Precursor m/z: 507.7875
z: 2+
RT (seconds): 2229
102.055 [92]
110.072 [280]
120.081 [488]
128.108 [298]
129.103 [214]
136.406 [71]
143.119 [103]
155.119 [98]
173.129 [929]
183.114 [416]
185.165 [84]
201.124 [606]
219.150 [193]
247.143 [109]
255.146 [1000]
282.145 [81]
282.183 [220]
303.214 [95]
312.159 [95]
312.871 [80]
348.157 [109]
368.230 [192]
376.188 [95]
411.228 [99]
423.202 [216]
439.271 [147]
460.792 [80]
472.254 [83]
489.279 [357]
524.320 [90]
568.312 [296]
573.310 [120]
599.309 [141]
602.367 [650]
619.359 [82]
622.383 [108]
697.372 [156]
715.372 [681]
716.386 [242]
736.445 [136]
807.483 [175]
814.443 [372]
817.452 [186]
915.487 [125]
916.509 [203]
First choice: VTVFEALHV
Match probability: 0.99
Competing matches: none in contention
Explained intensity: 61%
Backbone bonds with an ion: 7 of 8
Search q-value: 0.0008
Protein: Glutamate synthase (NADPH/NADH) small chain (SAMN02745219_02206, A0A1M6I5E3)
Observed mass: 1013.560 Da
Assignments: 102.06 -> immonium E, 110.07 -> immonium H, 120.08 -> immonium F, 173.13 -> a2, 183.11 -> b2-H2O, 201.12 -> b2, 219.15 -> internal VF-CO, 247.14 -> internal VF, 255.15 -> y2, 282.18 -> b3-H2O, 348.16 -> internal FEA, 368.23 -> y3, 376.19 -> internal VFE, 439.27 -> y4, 568.31 -> y5, 697.37 -> y6-H2O, 715.37 -> y6, 814.44 -> y7, 915.49 -> y8

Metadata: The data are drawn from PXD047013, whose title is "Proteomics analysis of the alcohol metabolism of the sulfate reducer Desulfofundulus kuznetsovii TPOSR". The sample is from Desulfofundulus sp. TPOSR. For digestion, trypsin was used. Which instrument and fragmentation? Orbitrap Exploris 480 and HCD.